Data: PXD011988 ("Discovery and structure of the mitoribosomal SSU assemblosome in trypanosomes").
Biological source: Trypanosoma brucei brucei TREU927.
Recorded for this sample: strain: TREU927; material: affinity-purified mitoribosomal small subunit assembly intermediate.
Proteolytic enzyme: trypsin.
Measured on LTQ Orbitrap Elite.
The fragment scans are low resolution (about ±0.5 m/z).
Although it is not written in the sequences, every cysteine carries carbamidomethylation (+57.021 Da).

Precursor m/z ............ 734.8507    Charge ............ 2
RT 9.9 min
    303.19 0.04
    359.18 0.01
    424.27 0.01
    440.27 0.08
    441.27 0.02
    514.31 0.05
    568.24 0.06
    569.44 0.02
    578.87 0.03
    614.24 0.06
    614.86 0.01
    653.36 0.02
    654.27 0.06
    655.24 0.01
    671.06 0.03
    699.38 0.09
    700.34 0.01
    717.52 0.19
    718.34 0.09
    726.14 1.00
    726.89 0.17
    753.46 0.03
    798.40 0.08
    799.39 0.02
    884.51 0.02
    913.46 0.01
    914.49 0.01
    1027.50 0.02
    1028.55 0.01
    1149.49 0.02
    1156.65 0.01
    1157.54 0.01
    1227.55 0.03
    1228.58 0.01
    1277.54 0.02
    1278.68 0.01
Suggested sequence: QLAENDVMQHQR
Certainty: near certain
Lower-ranked matches: none found
Formula: C59H97N21O21S
Calculated monoisotopic mass: 1467.6889 Da
Precursor error: -1.4 ppm
Matched intensity: 75%
Source protein: Uncharacterized protein (Tb10.406.0510, Q389T7)
Organism: Trypanosoma brucei
Identified fragments: 303.19 -> y2; 424.27 -> b4-H2O; 440.27 -> y3; 441.27 -> y3 M+1; 514.31 -> y8^2+; 568.24 -> y4; 569.44 -> y4 M+1; 578.87 -> y9^2+; 614.24 -> y10^2+; 653.36 -> b6-H2O; 654.27 -> b6-NH3; 655.24 -> b6-NH3 M+1; 671.06 -> y11^2+; 699.38 -> y5; 700.34 -> y5 M+1; 726.14 -> p-H2O^2+; 753.46 -> b7-NH3; 798.40 -> y6; 799.39 -> y6 M+1; 1149.49 -> b10-NH3; 1227.55 -> y10; 1228.58 -> y10 M+1